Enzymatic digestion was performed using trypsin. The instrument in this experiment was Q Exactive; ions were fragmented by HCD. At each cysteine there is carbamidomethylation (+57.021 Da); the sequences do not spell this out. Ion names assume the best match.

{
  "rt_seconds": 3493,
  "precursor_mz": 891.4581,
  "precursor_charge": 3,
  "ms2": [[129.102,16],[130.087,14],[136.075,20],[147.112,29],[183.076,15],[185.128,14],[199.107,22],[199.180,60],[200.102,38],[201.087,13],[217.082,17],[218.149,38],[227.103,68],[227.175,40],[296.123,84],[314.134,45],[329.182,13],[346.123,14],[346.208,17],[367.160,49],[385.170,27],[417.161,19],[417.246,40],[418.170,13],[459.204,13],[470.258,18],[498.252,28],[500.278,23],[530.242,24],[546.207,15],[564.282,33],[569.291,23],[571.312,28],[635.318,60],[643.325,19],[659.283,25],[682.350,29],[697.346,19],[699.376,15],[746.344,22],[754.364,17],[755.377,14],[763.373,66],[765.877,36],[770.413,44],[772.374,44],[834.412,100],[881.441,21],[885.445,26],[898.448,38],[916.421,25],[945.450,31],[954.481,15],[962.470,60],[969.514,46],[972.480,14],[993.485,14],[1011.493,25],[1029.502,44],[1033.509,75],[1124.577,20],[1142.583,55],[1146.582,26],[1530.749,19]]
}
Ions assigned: y1-H2O at 129.102, y1-NH3 at 130.087, y1 at 147.112, internal-EA-H2O at 183.076, internal-AL at 185.128, internal-PE-CO at 199.107, a2 at 199.180, internal-AQ at 200.102, internal-EA at 201.087, internal-TD at 217.082, y2 at 218.149, internal-PE at 227.103, b2 at 227.175, internal-PES-H2O at 296.123, internal-PES at 314.134, y3-NH3 at 329.182, internal-TDE at 346.123, y3 at 346.208, internal-PESA at 385.170, internal-TDEA at 417.161, y4 at 417.246, internal-AQAM(+15.99) at 418.170, internal-ITDE at 459.204, internal-PESAL at 498.252, y5-CH4SO at 500.278, y5 at 564.282, internal-PESALA at 569.291, y6 at 635.318, b6 at 643.325, y7-CH4SO at 699.376, y7-NH3 at 746.344, b7-H2O at 754.364, y7 at 763.373, y15²⁺ at 765.877, y8-CH4SO at 770.413, b7 at 772.374, y8 at 834.412, b8 at 885.445, y9-NH3 at 945.450, b9-H2O at 954.481, y9 at 962.470, y10-CH4SO at 969.514, b9 at 972.480, b10-H2O at 1011.493, b10 at 1029.502, y10 at 1033.509, b11-H2O at 1124.577, b11 at 1142.583, y11 at 1146.582, y15 at 1530.749
Call: LITDEAELSGLPESALAQAQAM(+15.99)AQAK
Confidence: 99%
Alternative assignments: none found
Theoretical neutral mass: 2671.3375 Da
Explained intensity: 83%
Measured neutral mass: 2671.352 Da
Order taken from the database: T3-A6, P12-A15